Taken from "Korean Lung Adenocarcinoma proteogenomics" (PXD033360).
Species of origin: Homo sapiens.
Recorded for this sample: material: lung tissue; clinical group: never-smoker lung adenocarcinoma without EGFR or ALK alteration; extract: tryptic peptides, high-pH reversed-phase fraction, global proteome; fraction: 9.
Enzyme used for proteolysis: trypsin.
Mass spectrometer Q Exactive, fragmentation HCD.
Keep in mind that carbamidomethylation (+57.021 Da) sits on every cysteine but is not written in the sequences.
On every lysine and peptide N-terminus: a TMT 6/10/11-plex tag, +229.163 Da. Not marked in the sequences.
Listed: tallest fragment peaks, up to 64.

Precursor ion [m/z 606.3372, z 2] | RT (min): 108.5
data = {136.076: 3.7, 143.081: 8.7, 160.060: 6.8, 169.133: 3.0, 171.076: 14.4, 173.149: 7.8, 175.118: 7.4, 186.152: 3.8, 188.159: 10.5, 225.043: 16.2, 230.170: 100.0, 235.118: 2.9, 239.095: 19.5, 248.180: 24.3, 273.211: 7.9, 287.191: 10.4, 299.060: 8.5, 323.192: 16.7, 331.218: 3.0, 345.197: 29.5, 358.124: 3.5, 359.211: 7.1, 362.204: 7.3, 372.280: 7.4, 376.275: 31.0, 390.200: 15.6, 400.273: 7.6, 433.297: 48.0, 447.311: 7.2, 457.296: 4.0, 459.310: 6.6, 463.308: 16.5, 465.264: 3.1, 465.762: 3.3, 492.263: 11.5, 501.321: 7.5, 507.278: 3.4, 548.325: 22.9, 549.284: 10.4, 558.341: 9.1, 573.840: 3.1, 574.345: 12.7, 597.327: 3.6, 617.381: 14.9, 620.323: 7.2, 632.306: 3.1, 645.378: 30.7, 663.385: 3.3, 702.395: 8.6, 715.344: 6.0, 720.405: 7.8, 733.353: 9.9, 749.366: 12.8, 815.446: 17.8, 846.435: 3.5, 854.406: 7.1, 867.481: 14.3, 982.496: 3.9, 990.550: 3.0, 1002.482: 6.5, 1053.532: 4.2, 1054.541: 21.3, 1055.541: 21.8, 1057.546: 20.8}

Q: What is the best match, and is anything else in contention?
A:
- DFGAESK [high]

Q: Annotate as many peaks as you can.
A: 230.17 [intact tag], 323.19 [y4-H2O++], 345.20 [b1], 376.28 [y1], 463.31 [y2], 492.26 [b2], 549.28 [b3], 574.35 [y3-H2O], 597.33 [precursor-H2O++], 620.32 [b4], 645.38 [y4-H2O], 663.39 [y4], 702.40 [y5-H2O], 720.41 [y5], 749.37 [b5], 867.48 [y6]

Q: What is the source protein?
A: Serine/threonine-protein kinase SMG1 (SMG1, Q96Q15), residues 3125 to 3131.

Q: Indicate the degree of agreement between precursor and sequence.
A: Since the calculated m/z is 606.3373, the error works out to -0.1 ppm.

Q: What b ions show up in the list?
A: b1, b2, b3, b4 and b5.